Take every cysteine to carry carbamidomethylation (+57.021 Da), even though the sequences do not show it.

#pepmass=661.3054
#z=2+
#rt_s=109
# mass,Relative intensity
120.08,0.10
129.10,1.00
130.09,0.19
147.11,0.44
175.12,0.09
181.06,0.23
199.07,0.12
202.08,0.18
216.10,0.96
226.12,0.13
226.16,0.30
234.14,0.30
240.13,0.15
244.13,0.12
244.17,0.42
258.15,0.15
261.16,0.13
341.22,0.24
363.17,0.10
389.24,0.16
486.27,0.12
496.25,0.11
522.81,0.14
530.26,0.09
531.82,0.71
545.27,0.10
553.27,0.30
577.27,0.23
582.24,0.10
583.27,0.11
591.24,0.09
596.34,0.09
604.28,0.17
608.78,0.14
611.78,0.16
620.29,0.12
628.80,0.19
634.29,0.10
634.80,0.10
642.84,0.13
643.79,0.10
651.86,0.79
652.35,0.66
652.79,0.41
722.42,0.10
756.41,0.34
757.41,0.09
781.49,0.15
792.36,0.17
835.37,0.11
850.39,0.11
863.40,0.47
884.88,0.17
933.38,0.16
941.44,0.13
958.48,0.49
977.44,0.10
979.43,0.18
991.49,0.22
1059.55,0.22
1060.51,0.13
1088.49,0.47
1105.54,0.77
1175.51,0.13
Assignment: NSEKACQDLEK
Est. probability: 99%
Elemental formula: C52H88N16O22S; Calculated monoisotopic mass: 1320.5980 Da; Error: -1.3 ppm; Bonds covered: 7 of 10; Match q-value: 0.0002; Neutral mass: 1320.596 Da; Order not fixed by the main ion series: C6-D8, L9-E10
Fragment ions: y1-H2O 129.10, y7 863.40, y1 147.11, prec-NH3^2+ 652.79, y8 991.49, y1-NH3 130.09, b2 202.08, y10^2+ 604.28, y6 792.36, b8 933.38, y3 389.24, y2-H2O 258.15, b10 1175.51, y8^2+ 496.25, b5 530.26

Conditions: For digestion, trypsin was used. Peptide fragmentation: HCD.